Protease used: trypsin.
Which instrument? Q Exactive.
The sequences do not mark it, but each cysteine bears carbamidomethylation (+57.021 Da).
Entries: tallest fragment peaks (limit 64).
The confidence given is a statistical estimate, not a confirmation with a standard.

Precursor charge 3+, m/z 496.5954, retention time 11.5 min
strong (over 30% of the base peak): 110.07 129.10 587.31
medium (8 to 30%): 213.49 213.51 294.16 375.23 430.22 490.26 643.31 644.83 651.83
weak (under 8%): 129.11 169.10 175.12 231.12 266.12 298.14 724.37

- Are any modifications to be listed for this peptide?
  No modification to report.

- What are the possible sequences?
  AKHQAVEHPDVTR (0.99)

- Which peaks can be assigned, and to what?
  - immonium H, 110.07
- y5, 587.31
- y4, 490.26
- y3, 375.23
- y5²⁺, 294.16
- y11²⁺, 644.83
- y11³⁺, 430.22
- y6, 724.37
- y1, 175.12
- int(HQ), 266.12
- immonium R, 129.11